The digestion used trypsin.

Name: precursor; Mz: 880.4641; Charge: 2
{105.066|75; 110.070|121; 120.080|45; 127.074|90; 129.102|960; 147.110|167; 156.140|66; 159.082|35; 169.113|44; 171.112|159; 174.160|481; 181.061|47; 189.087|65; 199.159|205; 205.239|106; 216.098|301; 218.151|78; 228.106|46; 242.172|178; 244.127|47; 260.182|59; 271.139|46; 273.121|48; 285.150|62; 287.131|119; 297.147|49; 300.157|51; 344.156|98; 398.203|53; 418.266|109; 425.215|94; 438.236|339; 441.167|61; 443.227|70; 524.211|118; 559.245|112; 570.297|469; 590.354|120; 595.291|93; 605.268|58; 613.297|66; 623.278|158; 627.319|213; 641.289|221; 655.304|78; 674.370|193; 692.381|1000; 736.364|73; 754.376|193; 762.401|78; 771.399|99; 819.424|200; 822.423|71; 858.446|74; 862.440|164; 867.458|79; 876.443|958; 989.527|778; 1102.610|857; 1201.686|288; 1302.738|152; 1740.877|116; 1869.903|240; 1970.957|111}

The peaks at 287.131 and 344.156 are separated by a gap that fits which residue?
The residue matching the gap of 57.025 is glycine (G), residue mass 57.021.

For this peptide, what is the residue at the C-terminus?
The residue is lysine (K).

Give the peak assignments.
y1-H2O 129.10
int. IG 171.11
b2 216.10
y2 218.15
int. GNT 273.12
b3 287.13
b4 344.16
y4 418.27
b5-NH3 441.17
b6 559.25
y6 590.35
b7-NH3 641.29
b8-NH3 754.38
y8 762.40
b8 771.40
y9 819.42
b9-NH3 867.46
y10 876.44
y11 989.53
y12 1102.61
y13 1201.69
y14 1302.74

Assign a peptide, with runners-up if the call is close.
SQAGNTVIIGGGDTATVAK 99%